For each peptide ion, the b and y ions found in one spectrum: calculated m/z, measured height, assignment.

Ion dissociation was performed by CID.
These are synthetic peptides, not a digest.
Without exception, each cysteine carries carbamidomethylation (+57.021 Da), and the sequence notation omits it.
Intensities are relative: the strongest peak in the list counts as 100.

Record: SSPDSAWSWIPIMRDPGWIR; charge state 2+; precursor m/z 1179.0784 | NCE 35
387.151 1 b4
474.183 1 b5
474.282 1 y3
531.304 1 y4
545.220 1 b6
620.835 1 y10++
628.357 100 y5
677.377 1 y11++
731.299 1 b7
743.383 1 y6
770.416 1 y12++
813.932 1 y13++
818.332 1 b8
865.404 1 b15++
899.485 1 y7
906.972 1 y14++
913.930 1 b16++
942.441 1 b17++
942.491 1 y15++
1004.411 1 b9
1030.525 1 y8
1035.481 1 b18++
1092.046 2 y18++
1117.495 1 b10
1135.562 1 y19++
1143.609 1 y9
1214.548 1 b11
1240.662 2 y10
1327.632 1 b12
1353.746 1 y11
1458.672 1 b13
1539.825 1 y12
1614.773 1 b14
1626.857 1 y13
1729.800 83 b15
1812.937 1 y14
1826.853 1 b16
1883.875 1 b17
1883.974 1 y15

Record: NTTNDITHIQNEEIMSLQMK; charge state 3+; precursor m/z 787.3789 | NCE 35
260.152 1 y4++
278.153 5 y2
303.668 1 y5++
317.146 1 b3
369.188 3 y6++
406.212 13 y3
425.730 2 y7++
431.188 8 b4
449.207 1 b8++
490.251 1 y8++
505.749 2 b9++
519.296 17 y4
546.215 4 b5
569.778 7 b10++
606.328 51 y5
611.794 3 y10++
626.799 8 b11++
659.299 5 b6
675.823 7 y11++
691.321 26 b12++
737.368 100 y6
755.842 59 b13++
760.347 4 b7
800.895 13 y13++
850.453 54 y7
851.419 55 y14++
897.406 4 b8
907.961 26 y15++
979.495 39 y8
1010.490 9 b9
1108.538 18 y9
1138.549 13 b10
1222.581 18 y10
1252.592 3 b11
1350.639 3 y11
1381.634 1 b12
1463.723 2 y12
1510.677 1 b13
1600.782 1 y13
1701.830 1 y14

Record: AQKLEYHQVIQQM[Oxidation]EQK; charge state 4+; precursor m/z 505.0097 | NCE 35
147.113 3 y1
200.103 4 b2
221.145 1 b4++
275.171 5 y2
276.128 5 y4++
285.666 1 b5++
328.198 1 b3
333.507 2 b8+++
340.158 11 y5++
366.529 12 b9+++
404.187 51 y6++
404.214 51 y3
404.224 51 b10+++
435.727 5 b7++
441.282 6 b4
446.910 45 b11+++
460.729 7 y7++
489.597 100 b12+++
499.756 1 b8++
510.263 1 y8++
526.252 4 y12+++
538.608 65 b13+++
549.291 83 b9++
551.249 41 y4
570.325 11 b5
574.292 4 y9++
581.623 16 b14+++
605.833 76 b10++
606.645 94 y14+++
624.309 79 b15+++
642.822 4 y10++
649.332 4 y15+++
669.862 66 b11++
679.308 44 y5
724.354 2 y11++
733.891 17 b12++
788.875 1 y12++
807.367 25 y6
807.409 25 b13++
845.417 1 y13++
870.447 1 b7
871.930 3 b14++
909.464 1 y14++
920.451 1 y7
973.494 1 y15++
1097.574 1 b9
1210.658 1 b10

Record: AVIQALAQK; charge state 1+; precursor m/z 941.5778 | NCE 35
275.171 2 y2
284.197 3 b3
346.208 25 y3
412.255 15 b4
459.293 40 y4
483.293 72 b5
530.330 37 y5
596.377 77 b6
658.388 22 y6
667.414 100 b7
771.472 44 y7
795.472 37 b8
870.541 2 y8

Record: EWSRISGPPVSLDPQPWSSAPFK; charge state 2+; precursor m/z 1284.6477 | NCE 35
391.234 1 y3
403.161 1 b3
462.271 1 y4
549.303 1 y5
559.262 1 b4
630.306 1 y11++
636.335 1 y6
655.349 1 b12++
672.346 1 b5
686.848 1 y12++
712.862 1 b13++
730.364 1 y13++
759.378 1 b6
761.388 1 b14++
816.400 2 b7
822.414 1 y7
828.425 1 y15++
876.951 1 y16++
905.462 1 y17++
913.453 1 b8
919.467 8 y8
966.984 1 b17++
1005.520 1 y19++
1010.500 1 b18++
1010.505 1 b9
1047.526 1 y9
1054.016 1 b19++
1083.571 1 y20++
1089.534 1 b20++
1109.574 5 b10
1127.087 5 y21++
1138.061 1 b21++
1144.579 93 y10
1196.606 2 b11
1211.595 1 b22++
1220.126 4 y22++
1259.605 3 y11
1309.690 3 b12
1372.690 1 y12
1424.717 100 b13
1459.722 4 y13
1558.790 1 y14
1649.828 7 b15
1655.843 1 y15
1746.881 1 b16
1752.896 3 y16
1809.917 2 y17
1896.949 2 y18
1932.960 2 b17

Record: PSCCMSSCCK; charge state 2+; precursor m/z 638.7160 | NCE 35
185.092 4 b2
307.143 23 y2
321.123 11 y5++
345.123 13 b3
466.658 6 y7++
467.174 35 y3
505.153 19 b4
546.674 85 y8++
554.206 68 y4
590.190 26 y9++
636.194 1 b5
641.238 7 y5
723.226 14 b6
772.279 84 y6
810.258 5 b7
932.309 100 y7
970.289 6 b8
1092.340 95 y8
1130.319 8 b9
1179.372 79 y9

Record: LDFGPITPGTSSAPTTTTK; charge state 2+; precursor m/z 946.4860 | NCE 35
349.208 1 y3
376.187 1 b3
433.208 1 b4
447.232 1 y9++
450.256 1 y4
497.756 1 y10++
526.267 1 y11++
530.261 1 b5
551.304 1 y5
574.793 1 y12++
625.317 3 y13++
643.345 7 b6
648.356 12 y6
719.393 2 y7
730.386 13 y15++
744.393 23 b7
758.896 9 y16++
806.425 3 y8
832.430 14 y17++
841.445 1 b8
889.944 1 y18++
893.457 5 y9
898.467 1 b9
994.505 1 y10
999.515 2 b10
1051.527 3 y11
1086.547 1 b11
1148.579 100 y12
1173.579 1 b12
1244.616 6 b13
1249.627 25 y13
1341.668 1 b14
1362.711 1 y14
1442.716 1 b15
1459.764 3 y15
1516.785 1 y16
1543.764 1 b16
1644.812 1 b17
1663.854 1 y17
1745.859 1 b18

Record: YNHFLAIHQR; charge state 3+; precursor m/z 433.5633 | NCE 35
175.119 4 y1
208.090 1 b3++
220.622 20 y3++
277.164 7 y4++
278.114 15 b2
281.624 1 b4++
303.178 17 y2
312.682 8 y5++
338.166 1 b5++
369.224 8 y6++
373.685 5 b6++
415.172 13 b3
430.227 1 b7++
440.236 33 y3
442.759 23 y7++
498.756 7 b8++
511.288 100 y8++
553.320 9 y4
562.241 3 b4
568.310 16 y9++
624.358 10 y5
675.325 2 b5
737.442 7 y6
746.362 11 b6
859.446 4 b7
884.510 3 y7
996.505 1 b8

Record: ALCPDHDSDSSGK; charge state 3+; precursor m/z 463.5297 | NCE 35
147.113 1 y1
185.128 5 b2
189.603 1 y4++
204.134 1 y2
247.116 1 y5++
291.166 1 y3
345.159 4 b3
347.652 1 b6++
348.146 1 y7++
378.198 1 y4
405.166 1 b7++
416.675 1 y8++
442.212 1 b4
448.682 1 b8++
474.189 1 y9++
493.225 1 y5
506.195 1 b9++
522.715 18 y10++
549.711 1 b10++
557.239 1 b5
580.257 1 y6
602.730 100 y11++
621.738 1 b12++
659.272 2 y12++
694.298 1 b6
695.284 1 y7
809.325 1 b7
832.343 1 y8
947.370 1 y9
1044.423 1 y10

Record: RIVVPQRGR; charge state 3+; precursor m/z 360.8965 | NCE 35
175.119 15 y1
185.134 2 b3++
194.624 2 y3++
232.140 18 y2
234.668 1 b4++
258.654 2 y4++
270.192 8 b2
283.195 1 b5++
307.180 34 y5++
347.224 16 b6++
356.714 3 y6++
369.261 61 b3
388.242 2 y3
406.248 56 y7++
425.275 16 b7++
453.785 24 b8++
462.791 100 y8++
468.329 83 b4
516.300 2 y4
565.382 1 b5
613.353 13 y5
693.441 3 b6
712.421 3 y6
811.490 2 y7
849.542 1 b7
906.563 1 b8

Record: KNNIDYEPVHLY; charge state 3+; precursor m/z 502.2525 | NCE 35
179.098 1 b3++
182.081 5 y1
235.640 1 b4++
243.145 2 b2
266.150 1 y4++
293.153 12 b5++
295.165 2 y2
314.676 63 y5++
357.188 3 b3
374.685 8 b6++
379.198 2 y6++
432.224 4 y3
439.206 76 b7++
460.729 8 y7++
470.272 15 b4
487.733 5 b8++
518.243 3 y8++
531.293 2 y4
537.267 3 b9++
574.785 1 y9++
585.299 24 b5
605.796 2 b10++
628.345 100 y5
631.806 1 y10++
662.338 12 b11++
688.828 12 y11++
748.362 14 b6
757.388 7 y6
877.405 17 b7
920.451 4 y7
1035.478 1 y8
1073.526 1 b9
1148.562 1 y9
1262.605 1 y10